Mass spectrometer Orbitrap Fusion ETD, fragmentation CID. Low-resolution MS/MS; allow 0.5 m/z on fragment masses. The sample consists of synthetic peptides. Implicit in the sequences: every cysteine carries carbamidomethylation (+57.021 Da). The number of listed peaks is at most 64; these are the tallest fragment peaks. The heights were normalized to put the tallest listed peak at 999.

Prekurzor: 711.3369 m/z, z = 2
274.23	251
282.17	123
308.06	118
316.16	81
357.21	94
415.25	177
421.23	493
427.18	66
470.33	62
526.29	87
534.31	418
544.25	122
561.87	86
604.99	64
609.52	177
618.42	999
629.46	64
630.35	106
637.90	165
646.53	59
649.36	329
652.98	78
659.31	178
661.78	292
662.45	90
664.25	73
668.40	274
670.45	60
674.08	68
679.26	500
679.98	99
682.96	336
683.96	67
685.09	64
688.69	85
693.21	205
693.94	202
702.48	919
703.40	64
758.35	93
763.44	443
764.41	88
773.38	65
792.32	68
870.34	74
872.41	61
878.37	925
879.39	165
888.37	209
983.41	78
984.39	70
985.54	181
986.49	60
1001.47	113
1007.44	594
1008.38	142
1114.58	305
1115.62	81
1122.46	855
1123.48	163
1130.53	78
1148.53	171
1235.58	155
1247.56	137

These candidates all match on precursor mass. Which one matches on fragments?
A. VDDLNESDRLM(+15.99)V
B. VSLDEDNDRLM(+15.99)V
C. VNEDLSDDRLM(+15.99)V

B: VSLDEDNDRLM(+15.99)V.

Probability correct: 90%
Runners-up: VSLDEDNDLRM(+15.99)V, 10%
Peak annotations for the leading candidate: 282.17 (b(3)-18); 415.25 (b(4)); 526.29 (b(5)-18); 534.31 (y(4)); 544.25 (b(5)); 561.87 (y(9)(2+)); 618.42 (y(10)(2+)); 649.36 (y(5)); 659.31 (b(6)); 661.78 (y(11)(2+)); 702.48 (p-18(2+)); 763.44 (y(6)); 764.41 (y(6)+i); 773.38 (b(7)); 870.34 (b(8)-18); 878.37 (y(7)); 879.39 (y(7)+i); 888.37 (b(8)); 1007.44 (y(8)); 1008.38 (y(8)+i); 1122.46 (y(9)); 1123.48 (y(9)+i); 1235.58 (y(10))